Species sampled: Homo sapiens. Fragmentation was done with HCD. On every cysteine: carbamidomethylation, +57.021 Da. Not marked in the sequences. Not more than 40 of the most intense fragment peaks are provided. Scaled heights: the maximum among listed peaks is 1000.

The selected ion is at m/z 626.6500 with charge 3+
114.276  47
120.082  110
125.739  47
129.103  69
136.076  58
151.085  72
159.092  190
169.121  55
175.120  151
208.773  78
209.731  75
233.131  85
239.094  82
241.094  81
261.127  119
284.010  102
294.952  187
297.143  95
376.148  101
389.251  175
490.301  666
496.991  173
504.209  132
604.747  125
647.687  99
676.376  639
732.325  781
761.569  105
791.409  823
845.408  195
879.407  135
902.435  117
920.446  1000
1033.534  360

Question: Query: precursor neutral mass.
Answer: Taking the proton mass 1.00728 off the m/z and then multiplying by 3 gives 1876.928 Da.

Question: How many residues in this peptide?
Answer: The peptide is 15 residues long.

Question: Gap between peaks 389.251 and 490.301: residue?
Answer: With a residue mass of 101.048, threonine (T) matches the gap of 101.050.

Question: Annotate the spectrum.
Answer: 175.120 y1 +R, 389.251 y3 +TI, 490.301 y4 +T, 676.376 y5 +W, 791.409 y6 +D, 920.446 y7 +E, 1033.534 y8 +L, 261.127 b2 +M[Oxidation]L, 504.209 b4 +QD, 732.325 b6 +LD, 845.408 b7 +I, 902.435 y7-18, 233.131 a2, 159.092 imm W

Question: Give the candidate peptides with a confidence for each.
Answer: M[Oxidation]LQDLDILEDWTTIR
Confidence in the match: near certain, 99%
Competing matches: -

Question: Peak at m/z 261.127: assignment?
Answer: Peak m/z 261.127 -> b2: the first 2 residues (ML), charge 1+.

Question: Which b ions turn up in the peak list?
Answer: b2, b4, b6 and b7.

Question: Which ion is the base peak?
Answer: The signal at m/z 920.446 corresponds to y7, namely the last 7 residues (EDWTTIR), charge 1+.

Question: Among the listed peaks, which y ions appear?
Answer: y1, y3, y4, y5, y6, y7 and y8.